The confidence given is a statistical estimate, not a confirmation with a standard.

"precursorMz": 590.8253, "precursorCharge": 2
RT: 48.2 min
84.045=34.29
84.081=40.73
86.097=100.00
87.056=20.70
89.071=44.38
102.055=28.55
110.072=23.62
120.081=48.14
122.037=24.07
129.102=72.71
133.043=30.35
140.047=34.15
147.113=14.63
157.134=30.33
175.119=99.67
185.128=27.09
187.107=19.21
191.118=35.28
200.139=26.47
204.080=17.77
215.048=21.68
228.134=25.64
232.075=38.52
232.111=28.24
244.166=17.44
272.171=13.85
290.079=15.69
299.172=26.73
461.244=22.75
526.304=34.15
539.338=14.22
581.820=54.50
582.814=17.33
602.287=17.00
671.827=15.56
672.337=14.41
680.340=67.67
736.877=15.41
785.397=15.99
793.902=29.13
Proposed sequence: ERLENPAPVR (prob. 90%)
PTMs: none
Calculated monoisotopic mass: 1179.6360 Da
Error: +0.0 ppm
Share of listed intensity explained: 30%
Source protein: 60S ribosomal protein L3 (NEMVEDRAFT_v1g237519, A7SU78)
Residues the ladder does not order: R2-N5, P6-V9
Ions assigned:
ion	m/z
imm. E-18	84.045
imm. L/I	86.097
imm. N	87.056
a1	102.055
y1	175.119
y9^2	526.304
y5	539.338
precursor-18^2	581.820

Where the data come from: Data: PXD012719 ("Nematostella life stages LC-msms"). The sample material stems from Nematostella vectensis. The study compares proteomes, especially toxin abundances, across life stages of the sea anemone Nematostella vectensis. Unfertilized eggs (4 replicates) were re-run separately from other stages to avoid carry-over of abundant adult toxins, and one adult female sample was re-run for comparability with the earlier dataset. The protease here was trypsin. Instrument: Q Exactive; fragmentation: HCD.